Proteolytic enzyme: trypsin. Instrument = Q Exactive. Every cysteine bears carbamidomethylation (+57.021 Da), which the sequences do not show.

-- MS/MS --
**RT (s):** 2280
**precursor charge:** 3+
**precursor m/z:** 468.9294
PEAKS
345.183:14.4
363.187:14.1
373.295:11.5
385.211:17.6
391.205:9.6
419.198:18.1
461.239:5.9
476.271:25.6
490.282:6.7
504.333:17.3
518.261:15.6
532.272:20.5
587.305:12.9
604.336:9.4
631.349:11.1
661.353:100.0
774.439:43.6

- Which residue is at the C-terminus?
  That is lysine (K).

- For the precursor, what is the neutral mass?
  Evaluating 3 × (m/z − 1.00728) gives 1403.766 Da.

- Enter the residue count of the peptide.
  Residue count: 13.

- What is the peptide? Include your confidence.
  #1 IEAAFVLGQLESK | 99%

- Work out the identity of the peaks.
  [(363.19, "y3"), (476.27, "y4"), (604.34, "y5"), (661.35, "y6"), (774.44, "y7"), (385.21, "b4"), (532.27, "b5"), (631.35, "b6"), (345.18, "y3-H2O"), (587.31, "y5-NH3")]

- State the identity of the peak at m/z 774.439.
  The identity of the m/z 774.439 peak is y7: the last 7 residues (LGQLESK), charge 1+.